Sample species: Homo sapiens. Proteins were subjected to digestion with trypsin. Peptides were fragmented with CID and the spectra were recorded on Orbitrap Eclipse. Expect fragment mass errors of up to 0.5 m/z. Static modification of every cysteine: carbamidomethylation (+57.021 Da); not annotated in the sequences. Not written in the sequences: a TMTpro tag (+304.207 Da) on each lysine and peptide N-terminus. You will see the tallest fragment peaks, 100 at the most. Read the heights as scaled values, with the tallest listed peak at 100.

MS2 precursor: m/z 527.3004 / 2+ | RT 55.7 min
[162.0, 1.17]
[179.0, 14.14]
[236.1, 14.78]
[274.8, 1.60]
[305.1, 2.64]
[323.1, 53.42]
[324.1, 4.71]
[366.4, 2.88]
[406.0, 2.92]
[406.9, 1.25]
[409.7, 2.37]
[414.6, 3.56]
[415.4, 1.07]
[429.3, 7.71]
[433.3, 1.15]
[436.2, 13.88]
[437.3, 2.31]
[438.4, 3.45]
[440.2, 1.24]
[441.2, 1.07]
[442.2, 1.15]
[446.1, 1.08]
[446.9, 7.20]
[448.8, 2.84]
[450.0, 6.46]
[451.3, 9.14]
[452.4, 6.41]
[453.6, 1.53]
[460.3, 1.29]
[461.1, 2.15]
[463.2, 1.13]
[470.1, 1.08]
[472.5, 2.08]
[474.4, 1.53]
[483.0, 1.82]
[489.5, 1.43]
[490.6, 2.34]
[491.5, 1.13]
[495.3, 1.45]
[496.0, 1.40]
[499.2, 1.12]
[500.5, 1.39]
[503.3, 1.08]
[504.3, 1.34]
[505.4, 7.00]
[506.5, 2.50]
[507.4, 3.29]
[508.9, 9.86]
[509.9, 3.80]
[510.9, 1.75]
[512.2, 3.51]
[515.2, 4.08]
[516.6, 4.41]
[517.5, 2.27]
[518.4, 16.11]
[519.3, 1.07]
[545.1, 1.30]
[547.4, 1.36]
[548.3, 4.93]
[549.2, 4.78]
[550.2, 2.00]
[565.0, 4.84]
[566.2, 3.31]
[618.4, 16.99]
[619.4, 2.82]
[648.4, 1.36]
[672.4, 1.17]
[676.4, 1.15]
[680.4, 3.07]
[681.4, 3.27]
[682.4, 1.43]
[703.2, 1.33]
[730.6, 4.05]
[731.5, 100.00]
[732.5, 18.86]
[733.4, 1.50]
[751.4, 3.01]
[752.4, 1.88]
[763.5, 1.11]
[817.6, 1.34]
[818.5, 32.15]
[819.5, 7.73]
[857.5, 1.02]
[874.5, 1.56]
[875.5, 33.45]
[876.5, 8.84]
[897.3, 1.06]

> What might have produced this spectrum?
1) TVLISGC (99%)

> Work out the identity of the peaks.
b4 731.5 | y3 323.1 | b6 875.5 | b5 818.5 | b4 isotope 732.5 | b3 618.4 | prec-H2O++ 518.4 | y2 236.1 | y1 179.0 | y4 436.2 | b6 isotope 876.5 | b5 isotope 819.5 | b2 505.4 | b3 isotope 619.4 | y3-H2O 305.1 | b2 isotope 506.5 | y4 isotope 437.3

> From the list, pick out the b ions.
b2, b3, b4, b5 and b6.